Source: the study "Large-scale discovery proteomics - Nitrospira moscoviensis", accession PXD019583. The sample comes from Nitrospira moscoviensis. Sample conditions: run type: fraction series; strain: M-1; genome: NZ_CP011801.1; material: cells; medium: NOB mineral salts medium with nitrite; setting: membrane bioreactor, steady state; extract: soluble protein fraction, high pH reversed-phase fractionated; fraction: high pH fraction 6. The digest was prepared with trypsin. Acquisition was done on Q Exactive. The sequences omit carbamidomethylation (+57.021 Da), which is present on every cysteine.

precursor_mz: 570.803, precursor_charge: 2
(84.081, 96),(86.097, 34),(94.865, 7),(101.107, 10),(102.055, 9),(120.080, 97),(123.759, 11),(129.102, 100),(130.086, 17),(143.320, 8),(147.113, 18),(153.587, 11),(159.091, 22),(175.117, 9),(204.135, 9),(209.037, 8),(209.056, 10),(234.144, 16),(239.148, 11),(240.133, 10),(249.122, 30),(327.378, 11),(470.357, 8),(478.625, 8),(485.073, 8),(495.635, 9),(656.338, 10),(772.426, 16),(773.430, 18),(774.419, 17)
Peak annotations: 84.081: immonium K-NH3, 86.097: immonium L/I, 101.107: a1, 120.080: immonium F, 129.102: y1-H2O, 130.086: y1-NH3, 147.113: y1, 234.144: y2, 239.148: b2-H2O, 240.133: b2-NH3, 656.338: y6
Candidate peptides: {"KQLDGFFASK": "very likely, 90%"}
Mods: none
Chemical formula: C53H81N13O15
Cleavages seen: 3 of 9
Source protein: AmmeMemoRadiSam system protein B (NITMOv2_3296, A0A0K2GFQ7)
Position in protein: 136-145
Species: Nitrospira moscoviensis
Residues the ladder does not order: K1-D4, G5-A8